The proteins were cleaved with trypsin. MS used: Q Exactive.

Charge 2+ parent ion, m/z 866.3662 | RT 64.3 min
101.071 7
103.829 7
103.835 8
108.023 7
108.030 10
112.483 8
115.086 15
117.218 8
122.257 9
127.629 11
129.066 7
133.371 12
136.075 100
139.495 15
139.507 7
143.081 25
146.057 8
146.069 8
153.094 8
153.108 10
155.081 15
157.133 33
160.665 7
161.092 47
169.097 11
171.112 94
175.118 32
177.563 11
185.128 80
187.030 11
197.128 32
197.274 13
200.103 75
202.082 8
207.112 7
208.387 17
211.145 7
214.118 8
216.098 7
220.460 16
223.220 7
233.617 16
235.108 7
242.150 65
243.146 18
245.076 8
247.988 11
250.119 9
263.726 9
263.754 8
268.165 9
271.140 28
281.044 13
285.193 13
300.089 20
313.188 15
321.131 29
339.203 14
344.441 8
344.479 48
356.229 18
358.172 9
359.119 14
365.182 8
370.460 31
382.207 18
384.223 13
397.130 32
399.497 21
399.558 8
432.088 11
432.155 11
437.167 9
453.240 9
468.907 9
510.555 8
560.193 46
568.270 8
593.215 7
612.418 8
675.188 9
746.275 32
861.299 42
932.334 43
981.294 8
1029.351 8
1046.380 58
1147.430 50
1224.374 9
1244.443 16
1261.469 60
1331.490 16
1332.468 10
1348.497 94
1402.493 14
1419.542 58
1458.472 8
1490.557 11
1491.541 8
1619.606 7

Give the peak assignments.
y1 (175.118), y2 (397.130), y3 (560.193), y4 (746.275), y5 (861.299), y6 (932.334), y7 (1046.380), y8 (1147.430), y9 (1261.469), y10 (1348.497), y11 (1419.542), y12 (1490.557), b2 (171.112), b3 (242.150), b4 (313.188), b5 (384.223), y7-NH3 (1029.351), y9-NH3 (1244.443), y10-NH3 (1331.490), y11-NH3 (1402.493), b6-H2O (453.240), b7-NH3 (568.270), a4 (285.193), a5 (356.229), internal-GA-CO (101.071), internal-AA-CO (115.086), internal-GA (129.066), internal-AA (143.081), internal-GAA (200.103), internal-SN (202.082), internal-AAA (214.118), internal-NT (216.098), internal-GAAA (271.140), imm Y (136.075)

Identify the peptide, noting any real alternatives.
1. IGAAASNTNADWYC[Cysteinyl]R [fairly high]

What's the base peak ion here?
Ion: imm Y. m/z: 136.075. Corresponds to the immonium ion of tyrosine.

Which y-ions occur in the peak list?
y1, y2, y3, y4, y5, y6, y7, y8, y9, y10, y11 and y12.

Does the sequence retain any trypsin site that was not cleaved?
None were missed.